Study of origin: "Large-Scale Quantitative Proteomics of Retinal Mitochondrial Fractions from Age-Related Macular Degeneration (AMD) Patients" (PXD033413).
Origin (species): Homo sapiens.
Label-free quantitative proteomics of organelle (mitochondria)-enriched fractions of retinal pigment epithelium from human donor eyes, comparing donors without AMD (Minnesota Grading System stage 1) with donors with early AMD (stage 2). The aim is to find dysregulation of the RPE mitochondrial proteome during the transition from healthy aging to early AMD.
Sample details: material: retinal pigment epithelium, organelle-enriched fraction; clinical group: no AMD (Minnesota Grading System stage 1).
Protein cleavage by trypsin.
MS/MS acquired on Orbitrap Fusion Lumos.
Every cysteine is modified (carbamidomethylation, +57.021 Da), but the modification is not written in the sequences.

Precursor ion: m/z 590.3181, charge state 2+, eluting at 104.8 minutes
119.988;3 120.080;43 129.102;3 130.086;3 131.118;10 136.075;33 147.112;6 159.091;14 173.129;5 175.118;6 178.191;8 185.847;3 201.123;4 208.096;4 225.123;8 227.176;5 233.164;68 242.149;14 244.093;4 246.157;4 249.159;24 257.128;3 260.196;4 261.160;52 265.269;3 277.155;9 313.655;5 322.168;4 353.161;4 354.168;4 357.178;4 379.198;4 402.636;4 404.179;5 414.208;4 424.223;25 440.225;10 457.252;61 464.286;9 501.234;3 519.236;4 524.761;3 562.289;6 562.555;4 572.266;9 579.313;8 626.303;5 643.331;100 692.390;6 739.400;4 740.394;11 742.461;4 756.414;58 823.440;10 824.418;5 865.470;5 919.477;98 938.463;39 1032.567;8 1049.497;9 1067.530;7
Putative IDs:
* FLYIWPNAR [firm]
Calculated mass: 1178.6237 Da | Bonds covered: 7 of 8 | Protein: Methylcrotonoyl-CoA carboxylase beta chain, mitochondrial (MCCC2, Q9HCC0) | Protein positions: 461-469 | Organism: Homo sapiens | Neutral mass: 1178.622 Da | Residues the ladder does not order: P6-N7
Marked peaks: 120.080: F immonium, 136.075: Y immonium, 159.091: W immonium, 175.118: y1, 233.164: a2, 246.157: y2, 249.159: internal LY-CO, 261.160: b2, 277.155: internal LY, 313.655: y5-NH3++, 322.168: y5++, 424.223: b3, 440.225: y4-NH3, 457.252: y4, 626.303: y5-NH3, 643.331: y5, 756.414: y6, 919.477: y7, 1032.567: y8
Probably co-isolated: LQDMLDGFIK (2+, m/z 590.31): 147.112: y1, 242.149: b2, 260.196: y2, 357.178: b3, 464.286: y4, 579.313: y5, 823.440: y7, 938.463: y8